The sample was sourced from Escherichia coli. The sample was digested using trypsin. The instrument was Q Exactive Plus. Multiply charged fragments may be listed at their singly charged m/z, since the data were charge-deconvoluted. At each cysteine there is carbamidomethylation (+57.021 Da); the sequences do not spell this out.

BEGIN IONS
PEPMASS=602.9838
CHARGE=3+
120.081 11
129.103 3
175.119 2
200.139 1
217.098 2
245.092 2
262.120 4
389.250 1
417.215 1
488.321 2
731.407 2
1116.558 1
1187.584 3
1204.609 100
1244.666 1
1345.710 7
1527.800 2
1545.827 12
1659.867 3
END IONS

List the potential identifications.
  FNSLTKEQQQDVITR [99%]

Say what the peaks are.
immonium F = 120.08, y1 = 175.12, b2-NH3 = 245.09, b2 = 262.12, y3 = 389.25, y4 = 488.32, y6 = 731.41, y9 = 1116.56, b10-NH3 = 1187.58, b10 = 1204.61, y10 = 1244.67, y11 = 1345.71, y13-H2O = 1527.80, y13 = 1545.83, y14 = 1659.87

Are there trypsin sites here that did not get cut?
1, located after K6.

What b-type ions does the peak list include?
b2 and b10.

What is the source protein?
Formate acetyltransferase 1 (pflB, P09373), residues 740 to 754.

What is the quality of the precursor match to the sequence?
Theoretical m/z = 602.9830, thus error = +1.3 ppm.